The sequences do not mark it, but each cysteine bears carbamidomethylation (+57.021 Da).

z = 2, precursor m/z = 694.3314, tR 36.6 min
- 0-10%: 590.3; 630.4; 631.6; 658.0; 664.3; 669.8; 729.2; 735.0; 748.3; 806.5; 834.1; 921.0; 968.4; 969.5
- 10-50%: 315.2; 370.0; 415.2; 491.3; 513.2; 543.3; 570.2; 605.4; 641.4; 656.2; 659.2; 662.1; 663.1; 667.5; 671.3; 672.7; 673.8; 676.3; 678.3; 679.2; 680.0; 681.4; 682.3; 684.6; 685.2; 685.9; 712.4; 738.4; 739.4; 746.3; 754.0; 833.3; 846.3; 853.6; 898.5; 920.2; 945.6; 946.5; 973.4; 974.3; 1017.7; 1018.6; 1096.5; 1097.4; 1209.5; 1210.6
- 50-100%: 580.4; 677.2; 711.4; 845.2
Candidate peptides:
1. DIWKPAPCQIC [confident]
Theoretical neutral mass: 1386.6424 Da
Precursor mass error: +4.2 ppm
Intensity explained: 50%
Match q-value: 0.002
Protein match: Collagen alpha-2(V) chain (COL5A2, P05997)
Species: Homo sapiens
Precursor neutral mass: 1386.648 Da
Specificity: one end was not made by the enzyme
Assignments:
- 415.2: b(3)
- 543.3: b(4)
- 580.4: y(9)++ or y(4)
- 677.2: y(5)
- 678.3: y(5) iso1
- 685.2: p-H2O++
- 711.4: b(6)
- 712.4: b(6) iso1
- 748.3: y(6)
- 845.2: y(7)
- 846.3: y(7) iso1
- 968.4: b(8)
- 973.4: y(8)
- 974.3: y(8) iso1
- 1096.5: b(9)
- 1097.4: b(9) iso1
- 1209.5: b(10)
- 1210.6: b(10) iso1

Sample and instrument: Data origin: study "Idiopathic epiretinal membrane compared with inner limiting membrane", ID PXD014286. Sample origin: Homo sapiens. The sample: material: epiretinal membrane; clinical group: idiopathic epiretinal membrane. The enzyme used for digestion was trypsin. Instrument = Orbitrap Fusion; fragmentation = CID. The fragment scans are low resolution (about ±0.5 m/z).